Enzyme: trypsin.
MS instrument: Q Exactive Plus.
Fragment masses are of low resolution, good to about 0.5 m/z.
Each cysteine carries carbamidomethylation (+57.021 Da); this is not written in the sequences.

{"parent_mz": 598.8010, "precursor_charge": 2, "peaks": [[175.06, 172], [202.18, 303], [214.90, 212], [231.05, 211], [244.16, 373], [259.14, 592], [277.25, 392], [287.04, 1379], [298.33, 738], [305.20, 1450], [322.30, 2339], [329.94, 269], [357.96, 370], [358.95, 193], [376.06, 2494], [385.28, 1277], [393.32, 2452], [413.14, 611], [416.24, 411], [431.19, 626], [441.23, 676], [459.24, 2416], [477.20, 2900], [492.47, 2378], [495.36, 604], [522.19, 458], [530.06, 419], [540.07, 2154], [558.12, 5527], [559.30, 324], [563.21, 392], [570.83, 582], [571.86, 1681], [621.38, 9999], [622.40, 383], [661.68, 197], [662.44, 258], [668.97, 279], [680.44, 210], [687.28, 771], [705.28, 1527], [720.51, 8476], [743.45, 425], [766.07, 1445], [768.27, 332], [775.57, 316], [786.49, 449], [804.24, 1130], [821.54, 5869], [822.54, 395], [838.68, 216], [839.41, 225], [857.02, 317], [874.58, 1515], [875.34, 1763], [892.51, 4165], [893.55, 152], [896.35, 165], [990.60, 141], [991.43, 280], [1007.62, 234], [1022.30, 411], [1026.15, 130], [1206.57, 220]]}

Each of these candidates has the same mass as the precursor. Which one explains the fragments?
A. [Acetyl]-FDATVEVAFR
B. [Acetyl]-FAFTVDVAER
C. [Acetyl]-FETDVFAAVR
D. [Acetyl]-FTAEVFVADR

Best fit: A

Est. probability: 85%
Annotated peaks: 175.06 y(1), 277.25 a(2), 287.04 b(2)-H2O, 305.20 b(2), 322.30 y(2), 376.06 b(3), 393.32 y(3), 459.24 b(4)-H2O, 477.20 b(4), 492.47 y(4), 558.12 b(5)-H2O, 559.30 b(5)-H2O isotope, 621.38 y(5), 622.40 y(5) isotope, 687.28 b(6)-H2O, 705.28 b(6), 720.51 y(6), 786.49 b(7)-H2O, 804.24 b(7), 821.54 y(7), 822.54 y(7) isotope, 874.58 y(8)-H2O, 875.34 b(8), 892.51 y(8), 893.55 y(8) isotope, 1007.62 y(9)